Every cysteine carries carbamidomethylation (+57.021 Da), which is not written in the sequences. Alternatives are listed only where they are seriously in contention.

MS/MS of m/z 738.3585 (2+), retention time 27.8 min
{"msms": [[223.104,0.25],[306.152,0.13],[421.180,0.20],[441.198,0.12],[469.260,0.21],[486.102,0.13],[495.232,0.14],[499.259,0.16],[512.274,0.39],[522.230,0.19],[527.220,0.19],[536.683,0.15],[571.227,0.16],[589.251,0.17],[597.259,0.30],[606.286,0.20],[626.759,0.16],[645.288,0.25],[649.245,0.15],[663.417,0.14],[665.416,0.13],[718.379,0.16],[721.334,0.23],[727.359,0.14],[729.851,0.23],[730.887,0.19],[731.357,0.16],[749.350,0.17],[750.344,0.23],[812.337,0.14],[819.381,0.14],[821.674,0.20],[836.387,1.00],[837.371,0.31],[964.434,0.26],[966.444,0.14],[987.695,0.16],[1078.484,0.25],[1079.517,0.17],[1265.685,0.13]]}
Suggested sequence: LGINNQSNLTDMR (99%)
Elemental formula: C59H102N20O22S | Calculated mass: 1474.7198 Da | Precursor mass error: -11.8 ppm | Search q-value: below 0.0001
Labelled peaks: 306.152 -> y2, 421.180 -> y3, 512.274 -> b5, 522.230 -> y4, 727.359 -> b7, 729.851 -> prec-17^2, 749.350 -> y6, 836.387 -> y7, 964.434 -> y8, 1078.484 -> y9

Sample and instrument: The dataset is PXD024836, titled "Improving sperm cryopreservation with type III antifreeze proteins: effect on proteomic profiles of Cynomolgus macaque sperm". Sample conditions: organism: Macaca fascicularis; material: sperm. Enzyme used for proteolysis: trypsin. The data come from timsTOF Pro.